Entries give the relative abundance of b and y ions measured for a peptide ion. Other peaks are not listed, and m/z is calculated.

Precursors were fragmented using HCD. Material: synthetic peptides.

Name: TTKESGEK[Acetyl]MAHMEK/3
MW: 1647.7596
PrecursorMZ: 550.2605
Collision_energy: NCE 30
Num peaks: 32
147.1128 19 y1
203.1026 17 b2
272.6310 4 y4++
276.1554 7 y2
308.1496 7 y5++
331.1976 2 b3
367.1718 1 b7++
373.6698 6 y6++
407.1959 19 y3
452.2245 9 b8++
458.7226 14 y7++
460.2402 8 b4
523.2439 2 y8++
544.2548 57 y4
547.2722 4 b5
551.7546 9 y9++
595.2706 28 y10++
604.2937 4 b6
615.2919 35 y5
621.7928 11 b11++
659.7919 40 y11++
687.3130 7 b12++
723.8394 100 y12++
733.3363 5 b7
746.3324 40 y6
751.8344 18 b13++
774.3633 19 y13++
903.4418 8 b8
916.4379 13 y7
1102.5020 2 y9
1105.5194 1 b10
1189.5341 5 y10

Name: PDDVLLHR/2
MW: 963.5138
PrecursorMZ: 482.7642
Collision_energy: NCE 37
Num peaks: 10
175.1190 100 y1
213.0870 36 b2
312.1779 28 y2
328.1139 93 b3
425.2619 41 y3
427.1823 14 b4
538.3460 63 y4
637.4144 59 y5
752.4413 58 y6
867.4683 76 y7

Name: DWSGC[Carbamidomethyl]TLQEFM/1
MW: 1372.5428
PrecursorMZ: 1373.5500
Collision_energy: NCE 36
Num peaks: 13
150.0583 23 y1
297.1267 79 y2
302.1135 100 b2
389.1456 35 b3
426.1693 8 y3
446.1670 39 b4
554.2279 12 y4
606.1977 24 b5
667.3120 9 y5
707.2454 36 b6
820.3294 29 b7
948.3880 8 b8
1077.4305 9 b9